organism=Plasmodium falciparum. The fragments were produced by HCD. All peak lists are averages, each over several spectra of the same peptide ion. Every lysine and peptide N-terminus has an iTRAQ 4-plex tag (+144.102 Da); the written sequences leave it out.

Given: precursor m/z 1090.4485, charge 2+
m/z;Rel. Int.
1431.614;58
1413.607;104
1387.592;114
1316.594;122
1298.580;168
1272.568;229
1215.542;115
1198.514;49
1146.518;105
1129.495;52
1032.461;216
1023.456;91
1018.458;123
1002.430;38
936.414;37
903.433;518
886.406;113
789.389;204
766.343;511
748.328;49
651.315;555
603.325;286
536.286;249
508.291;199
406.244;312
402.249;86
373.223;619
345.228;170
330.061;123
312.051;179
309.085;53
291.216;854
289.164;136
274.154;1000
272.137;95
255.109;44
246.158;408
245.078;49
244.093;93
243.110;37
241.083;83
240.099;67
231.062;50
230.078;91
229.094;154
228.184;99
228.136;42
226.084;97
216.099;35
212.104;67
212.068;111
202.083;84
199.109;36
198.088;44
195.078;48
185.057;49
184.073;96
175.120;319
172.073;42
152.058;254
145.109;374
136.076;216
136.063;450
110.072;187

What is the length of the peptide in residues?
17 residues.

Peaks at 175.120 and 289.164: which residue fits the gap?
Measured gap 114.044 versus residue mass 114.043: a match to asparagine (N).

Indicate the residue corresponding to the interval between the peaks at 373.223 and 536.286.
The separation is 163.063, consistent with tyrosine (Y) at residue mass 163.063.

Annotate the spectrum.
274.154 = b1, 373.223 = b2, 651.315 = b4, 903.433 = y8, 766.343 = b5, 246.158 = a1, 145.109 = cleaved tag, 175.120 = y1, 603.325 = y5, 536.286 = b3, 136.076 = imm. Y, 789.389 = y7, 508.291 = a3, 345.228 = a2, 289.164 = y2, 1018.458 = y9, 1316.594 = y12-H3PO4, 1215.542 = y11-H3PO4, 886.406 = y8-NH3, 1146.518 = y10, 184.073 = int(SN-H2O), 272.137 = y2-NH3, 244.093 = int(QD), 230.078 = int(DN), 402.249 = y3, 202.083 = int(SN), 1431.614 = y13-H3PO4, 1129.495 = y10-NH3, 231.062 = int(DD), 748.328 = b5-H2O, 228.136 = int(NI), 172.073 = int(NG), 936.414 = b7-H3PO4, 216.099 = int(QD-CO)

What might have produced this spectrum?
EVYDDTS[Phospho]QDNGESNINR (high, 85%) or EVYDDT[Phospho]SQDNGESNINR (very low, 15%)

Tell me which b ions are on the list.
b1, b2, b3, b4 and b5.

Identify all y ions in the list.
y1, y2, y3, y5, y7, y8, y9 and y10.

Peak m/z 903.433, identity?
The ion observed at m/z 903.433 is y8. It represents the last 8 residues (NGESNINR), charge 1+.